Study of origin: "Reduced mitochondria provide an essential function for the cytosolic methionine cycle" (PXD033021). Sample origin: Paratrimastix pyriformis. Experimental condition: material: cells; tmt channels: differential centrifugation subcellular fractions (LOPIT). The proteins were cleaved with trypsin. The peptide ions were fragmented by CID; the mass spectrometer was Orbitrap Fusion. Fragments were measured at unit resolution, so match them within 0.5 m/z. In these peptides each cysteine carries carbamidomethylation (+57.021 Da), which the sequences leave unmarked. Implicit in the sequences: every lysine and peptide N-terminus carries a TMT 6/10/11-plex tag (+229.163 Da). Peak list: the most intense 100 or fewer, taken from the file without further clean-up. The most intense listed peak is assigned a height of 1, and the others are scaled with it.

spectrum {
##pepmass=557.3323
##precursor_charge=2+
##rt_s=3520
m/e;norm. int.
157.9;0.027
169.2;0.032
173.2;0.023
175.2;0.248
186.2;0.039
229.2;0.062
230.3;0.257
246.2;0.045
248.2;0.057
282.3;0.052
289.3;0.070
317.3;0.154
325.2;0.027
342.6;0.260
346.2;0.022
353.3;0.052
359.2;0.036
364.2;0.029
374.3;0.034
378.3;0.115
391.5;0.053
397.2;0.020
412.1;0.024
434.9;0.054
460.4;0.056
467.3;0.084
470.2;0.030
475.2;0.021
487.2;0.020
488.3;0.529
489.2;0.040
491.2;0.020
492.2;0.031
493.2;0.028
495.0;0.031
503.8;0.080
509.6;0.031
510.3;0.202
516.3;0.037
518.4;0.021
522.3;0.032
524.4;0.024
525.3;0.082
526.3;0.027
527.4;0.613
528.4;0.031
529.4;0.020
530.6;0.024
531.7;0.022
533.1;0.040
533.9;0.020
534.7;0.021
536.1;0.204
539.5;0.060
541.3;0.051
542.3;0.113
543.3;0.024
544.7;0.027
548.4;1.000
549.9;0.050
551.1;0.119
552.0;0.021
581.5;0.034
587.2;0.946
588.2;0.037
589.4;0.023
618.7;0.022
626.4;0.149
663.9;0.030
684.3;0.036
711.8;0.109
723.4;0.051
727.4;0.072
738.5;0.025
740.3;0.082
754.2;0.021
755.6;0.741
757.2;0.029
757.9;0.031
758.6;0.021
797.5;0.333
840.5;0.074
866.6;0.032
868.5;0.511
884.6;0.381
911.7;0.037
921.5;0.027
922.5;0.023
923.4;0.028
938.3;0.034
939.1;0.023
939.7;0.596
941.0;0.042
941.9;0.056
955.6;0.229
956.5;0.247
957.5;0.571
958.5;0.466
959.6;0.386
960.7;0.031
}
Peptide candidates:
1) SGNVPALAR (confidence 99%)
Formula: C45[13C]4H85N14[15N]O14
Theoretical neutral mass: 1112.6505 Da
Precursor mass error: -0.4 ppm
Bonds covered: 7 of 8
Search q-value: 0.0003
Assignments: 175.2 -> y1, 229.2 -> y2-NH3, 246.2 -> y2, 289.3 -> a1, 317.3 -> b1, 374.3 -> b2, 460.4 -> a3, 488.3 -> b3, 489.2 -> b3 M+1, 510.3 -> y5-NH3, 527.4 -> y5, 528.4 -> y5 M+1, 548.4 -> prec-H2O 2+, 587.2 -> b4, 588.2 -> b4 M+1, 626.4 -> y6, 738.5 -> b6-NH3, 755.6 -> b6, 797.5 -> y8, 868.5 -> b7, 939.7 -> b8